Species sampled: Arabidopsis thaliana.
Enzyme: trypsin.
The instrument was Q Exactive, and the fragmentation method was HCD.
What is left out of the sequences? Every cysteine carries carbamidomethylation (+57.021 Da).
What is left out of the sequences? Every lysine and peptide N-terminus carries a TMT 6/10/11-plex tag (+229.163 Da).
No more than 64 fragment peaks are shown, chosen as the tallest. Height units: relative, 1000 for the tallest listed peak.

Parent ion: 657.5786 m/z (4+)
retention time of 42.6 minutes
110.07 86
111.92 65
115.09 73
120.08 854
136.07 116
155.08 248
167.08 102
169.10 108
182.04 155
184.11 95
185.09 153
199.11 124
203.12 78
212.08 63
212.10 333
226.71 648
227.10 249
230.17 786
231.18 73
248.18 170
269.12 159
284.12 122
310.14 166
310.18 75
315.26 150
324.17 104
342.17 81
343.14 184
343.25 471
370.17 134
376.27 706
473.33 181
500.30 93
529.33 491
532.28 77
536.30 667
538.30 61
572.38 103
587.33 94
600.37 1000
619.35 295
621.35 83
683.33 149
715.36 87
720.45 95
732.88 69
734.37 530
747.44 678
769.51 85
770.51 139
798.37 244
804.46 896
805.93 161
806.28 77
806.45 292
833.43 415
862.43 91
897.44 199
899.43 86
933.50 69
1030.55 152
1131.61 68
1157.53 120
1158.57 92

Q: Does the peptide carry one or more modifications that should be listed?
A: Yes, report oxidation on M17.

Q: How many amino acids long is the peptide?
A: It contains 19 residues.

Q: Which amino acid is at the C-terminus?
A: The residue is lysine (K).

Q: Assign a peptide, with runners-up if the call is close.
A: IWAFGPETTGPNMVVDM[Oxidation]CK - 99%

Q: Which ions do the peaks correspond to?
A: 120.08 [immonium F] | 155.08 [internal-GP] | 184.11 [internal-PN-CO] | 199.11 [internal-PE-CO] | 212.10 [internal-PN] | 227.10 [internal-PE] | 230.17 [intact tag] | 231.18 [intact tag iso1] | 269.12 [internal-GPN] | 284.12 [internal-GPE] | 310.18 [y3-CH4SO 2+] | 315.26 [a1] | 342.17 [y3 2+] | 343.14 [internal-PNM] | 343.25 [b1] | 370.17 [internal-TGPN] | 376.27 [y1] | 529.33 [b2] | 536.30 [y2] | 572.38 [a3] | 600.37 [b3] | 619.35 [y3-CH4SO] | 683.33 [y3] | 734.37 [y4-CH4SO] | 747.44 [b4] | 798.37 [y4] | 804.46 [b5] | 833.43 [y5-CH4SO] | 897.44 [y5] | 1030.55 [b7] | 1131.61 [b8]

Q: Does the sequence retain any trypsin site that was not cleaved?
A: Count: 0.

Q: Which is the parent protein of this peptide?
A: Elongation factor 2 (LOS1, Q9ASR1), residues 634 to 652.

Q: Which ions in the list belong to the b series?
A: b1, b2, b3, b4, b5, b7 and b8.

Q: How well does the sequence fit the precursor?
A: m/z (calc) = 657.5823; error = -5.6 ppm.